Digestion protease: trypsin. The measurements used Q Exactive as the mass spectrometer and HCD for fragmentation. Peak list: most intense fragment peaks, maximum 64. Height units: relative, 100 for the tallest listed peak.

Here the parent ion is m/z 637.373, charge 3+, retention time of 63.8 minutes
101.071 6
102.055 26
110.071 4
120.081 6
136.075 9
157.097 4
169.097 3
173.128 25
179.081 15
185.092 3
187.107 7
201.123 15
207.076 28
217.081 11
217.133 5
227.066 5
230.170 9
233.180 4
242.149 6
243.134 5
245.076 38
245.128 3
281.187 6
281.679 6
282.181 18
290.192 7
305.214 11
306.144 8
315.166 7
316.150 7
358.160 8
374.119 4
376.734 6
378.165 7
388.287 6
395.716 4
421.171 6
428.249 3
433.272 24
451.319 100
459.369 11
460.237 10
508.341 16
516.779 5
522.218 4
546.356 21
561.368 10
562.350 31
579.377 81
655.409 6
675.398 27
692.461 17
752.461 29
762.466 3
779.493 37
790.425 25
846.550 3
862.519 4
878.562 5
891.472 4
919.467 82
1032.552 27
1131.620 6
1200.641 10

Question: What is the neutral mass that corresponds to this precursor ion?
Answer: It comes to 1909.097 Da, via (m/z − 1.00728) × 3.

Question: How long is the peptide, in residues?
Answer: Peptide length = 11 residues.

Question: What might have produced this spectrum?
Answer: [+304.2071]-QLEDELVSLQK[+304.2071]
Posterior probability: 99%
Close rivals: nothing close

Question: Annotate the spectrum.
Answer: immonium Q at 101.071 | immonium E at 102.055 | internal-VS-H2O at 169.097 | internal-SL-CO at 173.128 | internal-VS at 187.107 | internal-SL at 201.123 | internal-ED-CO at 217.081 | internal-ED-H2O at 227.066 | internal-LQ at 242.149 | internal-LE at 243.134 | internal-ED at 245.076 | y2-NH3++ at 281.679 | y2++ at 290.192 | tag ion at 305.214 | internal-LED at 358.160 | internal-EDE at 374.119 | internal-VSLQ at 428.249 | b1 at 433.272 | y1 at 451.319 | b2 at 546.356 | y2-H2O at 561.368 | y2-NH3 at 562.350 | y2 at 579.377 | b3 at 675.398 | y3 at 692.461 | y4-NH3 at 762.466 | y4 at 779.493 | b4 at 790.425 | y5 at 878.562 | a5 at 891.472 | b5 at 919.467 | b6 at 1032.552 | b7 at 1131.620 | b8-H2O at 1200.641

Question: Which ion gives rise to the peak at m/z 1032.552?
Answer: The m/z 1032.552 peak is b6, meaning the first 6 residues (QLEDEL), charge 1+.

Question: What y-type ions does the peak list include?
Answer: y1, y2, y3, y4 and y5.

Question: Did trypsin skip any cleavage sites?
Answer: None were missed.

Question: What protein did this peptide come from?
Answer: Tropomyosin alpha-1 chain (TPM1, P09493), residues 38 to 48.